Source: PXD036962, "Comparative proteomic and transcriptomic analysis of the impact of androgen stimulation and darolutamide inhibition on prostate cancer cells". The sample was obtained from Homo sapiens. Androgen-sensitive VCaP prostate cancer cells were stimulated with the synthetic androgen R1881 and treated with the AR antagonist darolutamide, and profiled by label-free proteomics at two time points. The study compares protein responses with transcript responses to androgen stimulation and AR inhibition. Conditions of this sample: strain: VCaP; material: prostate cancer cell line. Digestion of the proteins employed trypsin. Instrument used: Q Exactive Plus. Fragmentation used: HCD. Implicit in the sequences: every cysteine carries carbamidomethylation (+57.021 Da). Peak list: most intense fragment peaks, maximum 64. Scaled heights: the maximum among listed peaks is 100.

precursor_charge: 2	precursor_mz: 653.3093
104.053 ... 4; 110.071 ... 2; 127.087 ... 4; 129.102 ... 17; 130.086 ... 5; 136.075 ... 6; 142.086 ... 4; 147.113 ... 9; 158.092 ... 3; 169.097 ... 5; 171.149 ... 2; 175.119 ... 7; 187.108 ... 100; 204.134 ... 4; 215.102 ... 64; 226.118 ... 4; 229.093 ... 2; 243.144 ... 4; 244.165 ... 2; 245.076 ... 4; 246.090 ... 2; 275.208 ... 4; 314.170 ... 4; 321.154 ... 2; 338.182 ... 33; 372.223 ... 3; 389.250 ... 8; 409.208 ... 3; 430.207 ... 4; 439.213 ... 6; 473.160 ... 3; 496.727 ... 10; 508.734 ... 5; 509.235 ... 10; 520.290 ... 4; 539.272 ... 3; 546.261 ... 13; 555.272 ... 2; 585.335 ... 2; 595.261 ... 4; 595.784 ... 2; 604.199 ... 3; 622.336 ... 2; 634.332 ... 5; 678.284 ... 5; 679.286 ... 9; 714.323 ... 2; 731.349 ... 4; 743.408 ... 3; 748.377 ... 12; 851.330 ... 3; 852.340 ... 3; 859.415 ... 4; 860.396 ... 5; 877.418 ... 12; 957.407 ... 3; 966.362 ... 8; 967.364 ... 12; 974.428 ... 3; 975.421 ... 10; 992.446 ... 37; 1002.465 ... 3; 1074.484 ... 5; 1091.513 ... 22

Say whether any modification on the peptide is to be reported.
No reportable modification.

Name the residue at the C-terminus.
Lysine [K].

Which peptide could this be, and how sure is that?
DVVDENNMNKK
Confidence in the match: almost certain, 99%

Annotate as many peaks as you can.
104.053: imm. M | 129.102: y1-H2O | 130.086: y1-NH3 | 147.113: y1 | 187.108: a2 | 215.102: b2 | 229.093: int(NN) | 243.144: int(NK) | 245.076: int(DE) | 246.090: int(NM) | 275.208: y2 | 314.170: b3 | 372.223: y3-NH3 | 389.250: y3 | 430.207: y7-H2O(2+) | 439.213: y7(2+) | 473.160: int(DENN) | 496.727: y8(2+) | 520.290: y4 | 546.261: y9(2+) | 634.332: y5 | 731.349: y6-NH3 | 748.377: y6 | 859.415: y7-H2O | 860.396: y7-NH3 | 877.418: y7 | 974.428: y8-H2O | 975.421: y8-NH3 | 992.446: y8 | 1074.484: y9-NH3 | 1091.513: y9

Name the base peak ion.
m/z: 187.108 | Ion: a2 | Description: the first 2 residues (DV), charge 1+, minus CO

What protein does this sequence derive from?
Neurofibromin (NF1, P21359), residues 287 to 297.

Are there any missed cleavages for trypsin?
1 altogether: after K10.